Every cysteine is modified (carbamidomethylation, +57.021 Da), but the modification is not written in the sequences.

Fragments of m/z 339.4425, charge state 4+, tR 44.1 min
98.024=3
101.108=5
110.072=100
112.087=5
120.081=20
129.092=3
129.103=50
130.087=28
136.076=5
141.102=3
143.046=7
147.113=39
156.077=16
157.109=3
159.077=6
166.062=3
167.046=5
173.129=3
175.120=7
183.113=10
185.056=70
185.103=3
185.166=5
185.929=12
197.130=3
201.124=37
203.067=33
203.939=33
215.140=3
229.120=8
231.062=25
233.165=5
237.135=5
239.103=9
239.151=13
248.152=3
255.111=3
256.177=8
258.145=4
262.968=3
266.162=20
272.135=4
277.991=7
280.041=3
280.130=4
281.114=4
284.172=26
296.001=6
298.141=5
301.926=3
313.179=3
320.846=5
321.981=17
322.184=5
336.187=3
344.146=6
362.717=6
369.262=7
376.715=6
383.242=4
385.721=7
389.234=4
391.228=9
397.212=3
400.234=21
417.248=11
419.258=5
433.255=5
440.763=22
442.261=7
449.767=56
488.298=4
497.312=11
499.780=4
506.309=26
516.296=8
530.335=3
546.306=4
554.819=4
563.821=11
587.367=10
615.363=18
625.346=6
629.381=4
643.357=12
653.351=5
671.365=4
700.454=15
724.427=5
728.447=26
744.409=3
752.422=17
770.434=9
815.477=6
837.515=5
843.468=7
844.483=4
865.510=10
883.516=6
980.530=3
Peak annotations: 147.113 (y1+), 284.172 (y2+), 383.242 (y3+), 546.306 (y4+), 643.357 (y5+), 322.184 (y5++), 400.234 (y6++), 449.767 (y7++), 506.309 (y8++), 563.821 (y9++), 229.120 (b2+), 344.146 (b3+), 129.103 (y1-H2O+), 130.087 (y1-NH3+), 266.162 (y2-H2O+), 554.819 (y9-H2O++), 201.124 (a2+), 369.262 (int. LVR), 516.296 (int. VRPY), 101.108 (imm. K), 110.072 (imm. H), 112.087 (imm. R-NH3), 136.076 (imm. Y)
Putative peptide: LDDLVRPYVHK
Confidence: almost certain
Formula: C62H99N17O17; Bonds covered: 9 of 10; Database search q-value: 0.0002; Protein match: Splicing factor 3B subunit 1 (SF3B1, O75533); Location: 563-573; Residues whose order the peaks leave open: L1-D2

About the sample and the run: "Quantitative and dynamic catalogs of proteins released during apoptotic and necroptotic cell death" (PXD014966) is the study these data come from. Species sampled: Homo sapiens. Sample details: time: 7 h; method: label-free. Proteins were digested with trypsin. Fragmentation | HCD.